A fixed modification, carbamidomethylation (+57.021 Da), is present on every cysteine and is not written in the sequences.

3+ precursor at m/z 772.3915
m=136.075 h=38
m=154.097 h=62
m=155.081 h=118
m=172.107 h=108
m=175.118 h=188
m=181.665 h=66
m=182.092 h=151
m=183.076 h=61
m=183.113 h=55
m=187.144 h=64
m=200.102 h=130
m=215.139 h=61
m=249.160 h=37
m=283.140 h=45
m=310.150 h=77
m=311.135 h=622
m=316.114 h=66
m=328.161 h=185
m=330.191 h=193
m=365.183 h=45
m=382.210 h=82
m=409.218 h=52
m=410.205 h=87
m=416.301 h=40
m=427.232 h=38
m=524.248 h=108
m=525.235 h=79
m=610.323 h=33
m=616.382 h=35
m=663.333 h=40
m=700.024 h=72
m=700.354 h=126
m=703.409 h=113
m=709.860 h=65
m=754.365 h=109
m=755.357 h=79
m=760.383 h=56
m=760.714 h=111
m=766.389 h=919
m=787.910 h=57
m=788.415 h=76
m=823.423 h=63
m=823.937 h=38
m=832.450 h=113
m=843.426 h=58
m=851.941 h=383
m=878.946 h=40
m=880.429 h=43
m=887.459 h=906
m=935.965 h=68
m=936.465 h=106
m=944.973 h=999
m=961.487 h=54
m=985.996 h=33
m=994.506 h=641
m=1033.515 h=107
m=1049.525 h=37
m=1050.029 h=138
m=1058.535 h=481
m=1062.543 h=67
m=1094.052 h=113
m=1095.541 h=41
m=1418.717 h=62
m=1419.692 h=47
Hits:
#1 QAQVDAGARPGTTTEESAELKR (60%)
#2 QAQVDAGARPGTTTEESAEIKR (35%)
Mass alone cannot separate the I and L versions.
Precursor neutral mass: 2314.153 Da
Explained peaks under the best match:
m=136.075 h=38 ?
m=154.097 h=62 ?
m=155.081 h=118 int PG
m=172.107 h=108 a2
m=175.118 h=188 y1
m=181.665 h=66 ?
m=182.092 h=151 b2-H2O
m=183.076 h=61 b2-NH3
m=183.113 h=55 ?
m=187.144 h=64 ?
m=200.102 h=130 b2
m=215.139 h=61 ?
m=249.160 h=37 ?
m=283.140 h=45 ?
m=310.150 h=77 b3-H2O
m=311.135 h=622 b3-NH3
m=316.114 h=66 ?
m=328.161 h=185 b3
m=330.191 h=193 ?
m=365.183 h=45 ?
m=382.210 h=82 ?
m=409.218 h=52 b4-H2O
m=410.205 h=87 b4-NH3
m=416.301 h=40 y3
m=427.232 h=38 b4
m=524.248 h=108 b5-H2O
m=525.235 h=79 b5-NH3
m=610.323 h=33 ?
m=616.382 h=35 y5
m=663.333 h=40 ?
m=700.024 h=72 ?
m=700.354 h=126 ?
m=703.409 h=113 y6
m=709.860 h=65 y13++
m=754.365 h=109 ?
m=755.357 h=79 ?
m=760.383 h=56 ?
m=760.714 h=111 ?
m=766.389 h=919 precursor-H2O+++
m=787.910 h=57 y14++
m=788.415 h=76 y14++ M+1
m=823.423 h=63 y15++
m=823.937 h=38 ?
m=832.450 h=113 y7
m=843.426 h=58 y16-NH3++
m=851.941 h=383 y16++
m=878.946 h=40 y17-NH3++
m=880.429 h=43 b9-NH3
m=887.459 h=906 y17++
m=935.965 h=68 y18-H2O++
m=936.465 h=106 y18-NH3++
m=944.973 h=999 y18++
m=961.487 h=54 y8
m=985.996 h=33 y19-NH3++
m=994.506 h=641 b10
m=1033.515 h=107 b11-H2O
m=1049.525 h=37 y20-H2O++
m=1050.029 h=138 y20-NH3++
m=1058.535 h=481 y20++
m=1062.543 h=67 y9
m=1094.052 h=113 y21++
m=1095.541 h=41 ?
m=1418.717 h=62 y13
m=1419.692 h=47 ?

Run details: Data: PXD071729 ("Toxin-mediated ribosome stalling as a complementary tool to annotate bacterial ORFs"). The material is from Mycobacterium tuberculosis H37Rv. Protease: trypsin. Mass spectrometer: Orbitrap Eclipse.